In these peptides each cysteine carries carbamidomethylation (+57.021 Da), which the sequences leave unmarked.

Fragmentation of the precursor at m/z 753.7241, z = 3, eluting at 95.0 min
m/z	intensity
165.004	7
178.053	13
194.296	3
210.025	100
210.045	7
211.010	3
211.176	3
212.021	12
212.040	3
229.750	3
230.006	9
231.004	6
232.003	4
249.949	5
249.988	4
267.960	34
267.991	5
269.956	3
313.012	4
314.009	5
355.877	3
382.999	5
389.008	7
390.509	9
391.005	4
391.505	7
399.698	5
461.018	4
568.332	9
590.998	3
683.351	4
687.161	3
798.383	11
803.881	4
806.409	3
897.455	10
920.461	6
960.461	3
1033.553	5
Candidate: KVLFCSGQIESIVN[Deamidated]DHRQK
Est. probability: 90%
Next best: n/a
Mods: deamidation on N14
Calculated monoisotopic mass: 2258.1478 Da
Mass error: +1.2 ppm
Intensity explained: 16%
Observed mass: 2258.150 Da
Order not fixed by the main ion series: K1-C5, S6-Q8, E10-I12, H16-K19
Fragment assignments: y4 = 568.332 | y5 = 683.351 | y6 = 798.383 | y6++ = 399.698 | y7 = 897.455 | y14++ = 806.409 | b8 = 920.461 | b9 = 1033.553

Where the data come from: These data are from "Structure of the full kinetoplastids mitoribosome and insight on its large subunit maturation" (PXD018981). Species listed for the study: Leishmania tarentolae and Trypanosoma cruzi cruzi. Digested with trypsin. Measured on Q Exactive.